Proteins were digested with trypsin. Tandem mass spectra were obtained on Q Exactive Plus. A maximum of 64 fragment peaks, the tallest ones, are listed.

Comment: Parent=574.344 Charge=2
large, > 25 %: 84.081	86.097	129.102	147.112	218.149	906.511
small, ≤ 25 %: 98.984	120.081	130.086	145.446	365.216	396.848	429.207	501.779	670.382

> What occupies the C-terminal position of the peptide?
K (lysine).

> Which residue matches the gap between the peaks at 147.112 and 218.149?
The interval measures 71.037 and matches alanine (A), residue mass 71.037.

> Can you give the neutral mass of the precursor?
1146.673 Da. Working: subtract the proton mass 1.00728 from the m/z, then multiply by 2.

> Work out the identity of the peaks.
84.08 is imm(K-NH3); 86.10 is imm(L/I); 120.08 is imm(F); 129.10 is y1-H2O; 130.09 is y1-NH3; 147.11 is y1; 218.15 is y2; 365.22 is y3; 429.21 is NSQV internal; 501.78 is y9-NH3^2+; 670.38 is b6

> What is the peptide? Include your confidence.
* KLNSQVIFAK (prob. 0.99)

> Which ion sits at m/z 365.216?
The identity of the m/z 365.216 peak is y3: the last 3 residues (FAK), charge 1+.

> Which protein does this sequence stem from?
deoxyhypusine synthase (dhps.L, A0A8J0UWU9), residues 270 to 279; the same sequence is also encoded elsewhere (other genes: 2).